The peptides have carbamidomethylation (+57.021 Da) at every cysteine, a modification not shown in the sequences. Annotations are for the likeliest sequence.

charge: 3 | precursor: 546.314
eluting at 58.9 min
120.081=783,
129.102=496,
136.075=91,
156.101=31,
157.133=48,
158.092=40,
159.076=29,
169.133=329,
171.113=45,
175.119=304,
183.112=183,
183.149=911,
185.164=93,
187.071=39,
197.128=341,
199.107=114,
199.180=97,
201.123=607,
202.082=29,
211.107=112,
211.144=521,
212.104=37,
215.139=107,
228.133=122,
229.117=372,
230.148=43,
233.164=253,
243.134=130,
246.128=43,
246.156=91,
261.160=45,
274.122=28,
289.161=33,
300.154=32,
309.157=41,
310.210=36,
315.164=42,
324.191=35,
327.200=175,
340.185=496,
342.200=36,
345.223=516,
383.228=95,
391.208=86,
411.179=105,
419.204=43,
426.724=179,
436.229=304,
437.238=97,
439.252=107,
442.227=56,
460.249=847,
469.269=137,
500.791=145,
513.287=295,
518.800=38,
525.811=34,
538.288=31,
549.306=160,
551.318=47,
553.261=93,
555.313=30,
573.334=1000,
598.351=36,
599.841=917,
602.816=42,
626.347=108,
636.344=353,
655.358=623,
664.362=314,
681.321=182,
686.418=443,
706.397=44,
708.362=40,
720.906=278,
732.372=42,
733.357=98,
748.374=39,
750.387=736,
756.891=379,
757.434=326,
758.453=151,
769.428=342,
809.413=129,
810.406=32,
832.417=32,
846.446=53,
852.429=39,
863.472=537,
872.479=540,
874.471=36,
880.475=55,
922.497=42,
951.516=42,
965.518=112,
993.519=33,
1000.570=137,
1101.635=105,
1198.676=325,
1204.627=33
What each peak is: [(175.119, "y1 +R"), (246.156, "y2 +A"), (345.223, "y3 +V"), (460.249, "y4 +D"), (573.334, "y5 +L"), (686.418, "y6 +L"), (872.479, "y8 +DA"), (1000.570, "y9 +K"), (500.791, "y9^2"), (551.318, "y10^2 +T"), (1198.676, "y11 +P"), (599.841, "y11^2"), (664.362, "y12^2 +E"), (720.906, "y13^2 +I"), (769.428, "y14^2 +P"), (513.287, "y14^3"), (197.128, "b2 +VP"), (310.210, "b3 +I"), (439.252, "b4 +E"), (383.228, "b7^2 +PTK"), (880.475, "b8 +D"), (951.516, "b9 +A"), (158.092, "y1-17"), (655.358, "y12-18^2"), (169.133, "a2"), (159.076, "int. DA-28"), (171.113, "int. VA"), (183.149, "int. PI-28"), (187.071, "int. DA"), (199.107, "int. PT"), (201.123, "int. LD-28"), (211.144, "int. PI"), (215.139, "int. IE-28"), (229.117, "int. LD"), (230.148, "int. TK"), (243.134, "int. IE"), (300.154, "int. DAL"), (315.164, "int. KDA"), (327.200, "int. PTK"), (340.185, "int. PIE"), (342.200, "int. LLD"), (437.238, "int. PIEP"), (442.227, "int. PTKD"), (538.288, "int. PIEPT"), (626.347, "int. PTKDAL")]
Peptide call: VPIEPTKDALLDVAR
Probability: 0.99
Mods: none; Molecular formula: C73H125N19O23; Calculated mass: 1635.9196 Da; Matched intensity: 62%; Backbone bonds with an ion: 14 of 14; Protein match: T-complex protein 1 subunit zeta (100116924, A0A7M7G7V0); Protein positions: 139-153; Neutral mass: 1635.920 Da; Residues the ladder does not order: none

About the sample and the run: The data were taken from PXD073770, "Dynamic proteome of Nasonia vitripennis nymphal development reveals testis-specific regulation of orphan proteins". Sampled organism(s): Nasonia vitripennis. Tissues crushed in liquid nitrogen, lysed in PBS with 0.1% SDS and protease inhibitors; 15 µg short-run SDS-PAGE, single band in-gel reduced, alkylated, trypsin-digested; label-free nanoLC-MS/MS on Q Exactive HF. Digest: trypsin. Analysis was carried out on Q Exactive HF.